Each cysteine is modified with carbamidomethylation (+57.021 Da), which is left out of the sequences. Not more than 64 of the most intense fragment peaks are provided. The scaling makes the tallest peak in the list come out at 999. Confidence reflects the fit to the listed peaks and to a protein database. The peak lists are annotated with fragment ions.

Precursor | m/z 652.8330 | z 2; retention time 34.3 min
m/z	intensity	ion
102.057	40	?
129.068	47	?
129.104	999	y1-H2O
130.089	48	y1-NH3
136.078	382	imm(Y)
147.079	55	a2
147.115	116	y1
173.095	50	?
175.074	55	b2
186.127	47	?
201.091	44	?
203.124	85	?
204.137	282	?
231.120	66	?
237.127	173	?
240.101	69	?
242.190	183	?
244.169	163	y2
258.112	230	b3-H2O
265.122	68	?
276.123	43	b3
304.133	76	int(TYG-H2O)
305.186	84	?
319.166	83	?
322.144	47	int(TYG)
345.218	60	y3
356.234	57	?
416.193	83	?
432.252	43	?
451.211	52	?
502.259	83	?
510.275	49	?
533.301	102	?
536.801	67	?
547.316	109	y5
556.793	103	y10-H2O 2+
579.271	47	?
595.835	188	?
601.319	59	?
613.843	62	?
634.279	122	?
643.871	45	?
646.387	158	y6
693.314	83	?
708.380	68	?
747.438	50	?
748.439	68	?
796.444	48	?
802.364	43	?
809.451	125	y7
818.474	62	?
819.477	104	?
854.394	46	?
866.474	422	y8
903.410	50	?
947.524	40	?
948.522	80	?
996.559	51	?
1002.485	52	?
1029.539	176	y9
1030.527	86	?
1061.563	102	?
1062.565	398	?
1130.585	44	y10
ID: SSTYGYVTTTPK (near certain, 99%)
Modified residues: none
Formula: C58H89N13O21
Calculated monoisotopic mass: 1303.6296 Da
Precursor error: +16.7 ppm
Cleavages seen: 9 of 11
Source protein: Fructokinase (CKN69_05285, A0A2R8A2U8)
Protein positions: 68-79
Measured neutral mass: 1303.651 Da
Likely co-fragmented peptide: LKNEATITLDGK (2+), giving 204.137 -> y2; 242.190 -> b2; 319.166 -> y3; 356.234 -> b3; 432.252 -> y4; 533.301 -> y5; 747.438 -> y7; 818.474 -> y8; 947.524 -> y9; 1061.563 -> y10

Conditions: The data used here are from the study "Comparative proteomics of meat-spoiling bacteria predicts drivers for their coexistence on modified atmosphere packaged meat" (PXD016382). The sample: material: bacterial cells; medium: meat simulation medium; time: exponential growth phase. Enzyme: trypsin. Data were collected with HCD fragmentation on Q Exactive HF-X.